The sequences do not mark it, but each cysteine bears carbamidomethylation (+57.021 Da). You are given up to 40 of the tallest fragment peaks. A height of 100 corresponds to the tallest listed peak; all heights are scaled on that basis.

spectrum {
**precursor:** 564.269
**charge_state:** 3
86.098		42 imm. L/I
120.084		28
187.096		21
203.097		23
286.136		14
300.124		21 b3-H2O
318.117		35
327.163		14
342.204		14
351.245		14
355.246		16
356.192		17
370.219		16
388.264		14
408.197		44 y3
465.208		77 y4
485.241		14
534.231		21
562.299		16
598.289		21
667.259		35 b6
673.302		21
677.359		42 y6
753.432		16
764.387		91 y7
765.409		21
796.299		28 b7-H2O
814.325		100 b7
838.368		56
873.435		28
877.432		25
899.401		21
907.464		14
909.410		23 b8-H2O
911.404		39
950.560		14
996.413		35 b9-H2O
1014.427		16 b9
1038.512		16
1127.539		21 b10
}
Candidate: TTDFSDFLSIVGCTK [secure]
PTMs: only the fixed ones; Calculated monoisotopic mass: 1689.7920 Da; Backbone bonds with an ion: 7 of 14; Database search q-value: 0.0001; Organism: Homo sapiens; Precursor neutral mass: 1689.785 Da; Stretches of unproven order: T1-D6, C13-K15

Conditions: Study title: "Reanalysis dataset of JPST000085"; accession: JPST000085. The sample derives from Homo sapiens. Recorded for this sample: strain: 585A1 induced pluripotent stem cell line; material: cells. The digesting enzyme was trypsin. The mass spectrometer used for acquisition was TripleTOF 5600.